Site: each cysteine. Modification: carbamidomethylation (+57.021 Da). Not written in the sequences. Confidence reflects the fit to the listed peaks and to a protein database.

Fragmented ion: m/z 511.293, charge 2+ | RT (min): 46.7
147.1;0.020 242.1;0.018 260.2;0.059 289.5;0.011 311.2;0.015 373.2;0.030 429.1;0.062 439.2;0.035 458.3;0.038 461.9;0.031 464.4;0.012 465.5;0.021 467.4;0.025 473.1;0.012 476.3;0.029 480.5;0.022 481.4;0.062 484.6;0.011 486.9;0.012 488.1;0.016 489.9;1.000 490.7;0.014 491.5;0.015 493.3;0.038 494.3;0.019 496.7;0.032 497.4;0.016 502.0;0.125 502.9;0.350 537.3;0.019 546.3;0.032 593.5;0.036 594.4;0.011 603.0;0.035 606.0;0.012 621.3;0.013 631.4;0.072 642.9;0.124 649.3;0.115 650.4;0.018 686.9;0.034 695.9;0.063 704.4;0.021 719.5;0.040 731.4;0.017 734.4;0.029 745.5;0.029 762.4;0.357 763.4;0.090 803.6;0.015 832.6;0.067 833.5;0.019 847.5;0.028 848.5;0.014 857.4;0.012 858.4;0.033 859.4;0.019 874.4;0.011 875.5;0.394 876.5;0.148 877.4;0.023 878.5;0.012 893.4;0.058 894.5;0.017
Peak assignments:
875.5,b8
762.4,b7
876.5,b8 M+1
502.0,parent-H2O^2
649.3,b6
763.4,b7 M+1
631.4,b6-H2O
260.2,y2
458.3,a5
593.5,y5
858.4,b8-NH3
373.2,y3
734.4,a7
745.5,b7-NH3
847.5,a8
147.1,y1
859.4,b8-NH3 M+1
650.4,b6 M+1
594.4,y5 M+1
Peptide call: [Carbamyl]-TGARGYLLK
Posterior probability: 0.90
Alternatives: none found
PTMs: carbamylation on the N-terminus
Molecular formula: C45H76N14O13
Matched intensity: 40%
Taxon: Bacillus subtilis
Measured neutral mass: 1020.571 Da
Residues the ladder does not order: T1-R4, G5-Y6

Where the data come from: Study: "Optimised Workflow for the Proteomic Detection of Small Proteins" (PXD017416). The sample was taken from Bacillus subtilis subsp. subtilis str. 168. Recorded for this sample: strain: 168 trp+; material: cells; extract: Lys-C digest; method: LTQ Orbitrap Elite, CID. Ions fragmented via CID. Expect fragment mass errors of up to 0.5 m/z.